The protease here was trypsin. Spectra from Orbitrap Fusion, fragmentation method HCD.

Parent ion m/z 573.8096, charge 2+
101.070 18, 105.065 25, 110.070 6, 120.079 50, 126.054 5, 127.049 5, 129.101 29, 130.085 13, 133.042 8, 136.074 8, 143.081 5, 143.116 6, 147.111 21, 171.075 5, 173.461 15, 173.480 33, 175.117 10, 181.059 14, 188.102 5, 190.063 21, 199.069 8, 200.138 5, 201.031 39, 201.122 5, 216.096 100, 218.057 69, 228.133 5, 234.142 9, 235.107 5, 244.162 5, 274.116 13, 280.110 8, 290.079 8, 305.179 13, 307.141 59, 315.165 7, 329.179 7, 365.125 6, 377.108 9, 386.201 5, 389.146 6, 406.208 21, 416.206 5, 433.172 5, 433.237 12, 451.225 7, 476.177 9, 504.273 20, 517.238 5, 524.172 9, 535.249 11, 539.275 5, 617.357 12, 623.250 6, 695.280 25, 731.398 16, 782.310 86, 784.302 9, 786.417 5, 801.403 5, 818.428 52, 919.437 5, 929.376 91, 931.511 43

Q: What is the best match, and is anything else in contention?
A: SQISNIAQASK - very high

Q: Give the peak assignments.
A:
y1: 147.11
y2: 234.14
y3: 305.18
y4: 433.24
y5: 504.27
y6: 617.36
y7: 731.40
y8: 818.43
y9: 931.51
b2: 216.10
b3: 329.18
b4: 416.21
y1-H2O: 129.10
y1-NH3: 130.09
y8-NH3: 801.40
b2-NH3: 199.07
a2: 188.10
internal ISN: 315.17
internal SNIA: 386.20
imm(Q): 101.07

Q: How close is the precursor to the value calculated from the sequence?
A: The calculated m/z is 573.8093, so the error is +0.5 ppm.

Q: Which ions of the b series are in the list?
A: b2, b3 and b4.

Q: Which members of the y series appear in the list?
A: y1, y2, y3, y4, y5, y6, y7, y8 and y9.

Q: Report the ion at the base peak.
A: Peak at m/z 216.096, assigned b2: the first 2 residues (SQ), charge 1+.